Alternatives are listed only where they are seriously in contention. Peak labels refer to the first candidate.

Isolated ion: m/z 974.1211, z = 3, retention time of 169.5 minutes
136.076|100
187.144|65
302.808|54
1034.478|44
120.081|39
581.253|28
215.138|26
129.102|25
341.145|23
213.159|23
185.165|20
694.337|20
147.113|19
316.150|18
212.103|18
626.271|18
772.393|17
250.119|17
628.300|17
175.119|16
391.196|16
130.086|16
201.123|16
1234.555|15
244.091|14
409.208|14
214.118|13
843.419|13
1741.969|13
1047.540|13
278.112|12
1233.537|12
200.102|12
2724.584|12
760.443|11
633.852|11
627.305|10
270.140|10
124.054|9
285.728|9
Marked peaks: [(147.113, "y1 +K"), (409.208, "y3 +FD"), (581.253, "y5 +GD"), (694.337, "y6 +L"), (1034.478, "y9 +PNE"), (215.138, "b2 +TI"), (129.102, "y1-H2O"), (130.086, "y1-NH3"), (391.196, "y3-H2O"), (187.144, "a2"), (185.165, "int. LV-CO"), (200.102, "int. AQ"), (212.103, "int. PN"), (213.159, "int. LV"), (214.118, "int. VN"), (244.091, "int. NE"), (250.119, "int. NY-CO"), (278.112, "int. NY"), (341.145, "int. PNE"), (120.081, "imm(F)"), (136.076, "imm(Y)")]
Ranking: {"TIYDNEYDALVNYLAQPNELGDFDK": "fairly high, 90%"}
Modified residues: none
Molecular formula: C131H190N30O46
Precursor error: -1.2 ppm
Backbone bonds with an ion: 6 of 24
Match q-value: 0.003
Organism: Proteus mirabilis
Neutral mass: 2919.341 Da
Stretches of unproven order: T1-I2, Y3-Q16, P17-E19, G21-D22, F23-D24

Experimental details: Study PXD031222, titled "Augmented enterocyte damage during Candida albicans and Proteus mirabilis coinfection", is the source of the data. The study's record names Candida albicans and Proteus mirabilis HI4320. The peptides come from proteins digested with trypsin. The data come from Q Exactive HF.